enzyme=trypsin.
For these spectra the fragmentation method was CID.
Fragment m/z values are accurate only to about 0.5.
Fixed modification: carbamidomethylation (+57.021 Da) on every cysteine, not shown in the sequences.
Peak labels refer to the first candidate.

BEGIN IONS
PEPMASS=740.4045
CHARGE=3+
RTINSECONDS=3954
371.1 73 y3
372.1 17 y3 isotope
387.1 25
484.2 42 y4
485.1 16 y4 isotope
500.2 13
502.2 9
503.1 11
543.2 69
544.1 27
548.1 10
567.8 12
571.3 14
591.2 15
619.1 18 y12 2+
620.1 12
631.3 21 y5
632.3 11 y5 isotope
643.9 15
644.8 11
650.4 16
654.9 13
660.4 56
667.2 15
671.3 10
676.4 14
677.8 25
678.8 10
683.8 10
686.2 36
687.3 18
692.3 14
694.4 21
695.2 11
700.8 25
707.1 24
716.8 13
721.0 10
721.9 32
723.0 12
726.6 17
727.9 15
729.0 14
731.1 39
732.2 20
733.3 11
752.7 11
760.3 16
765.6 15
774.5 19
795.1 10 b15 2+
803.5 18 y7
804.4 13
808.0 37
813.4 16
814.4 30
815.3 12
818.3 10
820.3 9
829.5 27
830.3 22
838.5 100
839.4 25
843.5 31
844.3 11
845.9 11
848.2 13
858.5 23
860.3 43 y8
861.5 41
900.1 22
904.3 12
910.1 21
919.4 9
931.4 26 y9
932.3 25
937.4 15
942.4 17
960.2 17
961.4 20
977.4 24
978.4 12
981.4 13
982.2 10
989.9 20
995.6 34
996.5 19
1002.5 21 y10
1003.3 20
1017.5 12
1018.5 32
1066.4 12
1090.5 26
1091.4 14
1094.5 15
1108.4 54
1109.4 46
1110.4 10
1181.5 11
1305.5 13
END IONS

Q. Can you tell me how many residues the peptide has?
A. It has 20 residues.

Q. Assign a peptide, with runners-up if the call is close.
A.
- WEGVLREIAYAAGATFLPVR (confidence 0.99)

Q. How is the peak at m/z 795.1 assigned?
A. At m/z 795.1 the ion is b15 2+, which denotes the first 15 residues (WEGVLREIAYAAGAT), charge 2+.

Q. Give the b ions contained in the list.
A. b15.

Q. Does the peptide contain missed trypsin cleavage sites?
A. 1 (after R6).